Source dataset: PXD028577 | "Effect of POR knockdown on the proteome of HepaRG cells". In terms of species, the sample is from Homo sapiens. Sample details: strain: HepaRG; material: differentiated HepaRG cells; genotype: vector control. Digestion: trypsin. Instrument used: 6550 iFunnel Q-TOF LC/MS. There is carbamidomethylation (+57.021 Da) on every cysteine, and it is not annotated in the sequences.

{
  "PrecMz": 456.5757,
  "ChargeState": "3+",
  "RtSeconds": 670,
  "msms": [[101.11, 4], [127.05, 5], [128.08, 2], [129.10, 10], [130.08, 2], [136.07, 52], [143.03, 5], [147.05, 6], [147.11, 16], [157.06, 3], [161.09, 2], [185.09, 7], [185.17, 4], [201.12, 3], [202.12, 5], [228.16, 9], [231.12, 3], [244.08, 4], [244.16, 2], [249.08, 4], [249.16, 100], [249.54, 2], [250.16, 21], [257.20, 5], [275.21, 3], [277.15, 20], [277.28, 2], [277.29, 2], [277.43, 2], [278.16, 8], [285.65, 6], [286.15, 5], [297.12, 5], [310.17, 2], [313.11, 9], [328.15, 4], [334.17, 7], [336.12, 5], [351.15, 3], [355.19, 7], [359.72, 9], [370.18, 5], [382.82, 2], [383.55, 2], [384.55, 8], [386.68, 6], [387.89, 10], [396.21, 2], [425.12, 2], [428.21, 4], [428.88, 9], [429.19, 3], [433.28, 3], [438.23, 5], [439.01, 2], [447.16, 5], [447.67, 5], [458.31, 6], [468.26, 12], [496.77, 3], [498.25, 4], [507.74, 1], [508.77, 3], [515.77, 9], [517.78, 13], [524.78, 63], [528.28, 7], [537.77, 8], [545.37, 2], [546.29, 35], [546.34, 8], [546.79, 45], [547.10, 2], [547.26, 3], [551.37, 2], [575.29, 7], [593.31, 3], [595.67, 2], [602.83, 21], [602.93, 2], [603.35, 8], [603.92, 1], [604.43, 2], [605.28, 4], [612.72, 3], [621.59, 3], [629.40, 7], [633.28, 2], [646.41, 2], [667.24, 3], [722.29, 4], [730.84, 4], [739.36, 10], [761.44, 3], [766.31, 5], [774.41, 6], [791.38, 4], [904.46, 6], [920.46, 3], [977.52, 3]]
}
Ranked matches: {"YLGGTDDTVK(carb)KK": 0.85}
Elemental formula: C59H98N16O21; Calculated mass: 1366.7092 Da; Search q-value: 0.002; Protein match: Liver carboxylesterase 1 (CES1, P23141); Order not shown by the fragments: T5-D6, V9-K10
Peak assignments: 147.11 (y1); 275.21 (y2); 545.37 (y4); 646.41 (y5); 761.44 (y6); 977.52 (y8); 517.78 (y9 2+); 546.29 (y10 2+); 602.83 (y11 2+); 277.15 (b2); 334.17 (b3); 722.29 (b7); 547.26 (b10 2+); 129.10 (y1-H2O); 130.08 (y1-NH3); 629.40 (y5-NH3); 508.77 (y9-H2O 2+); 537.77 (y10-NH3 2+); 249.16 (a2); 101.11 (immonium K); 136.07 (immonium Y); 546.79 (y10 2+ M+1)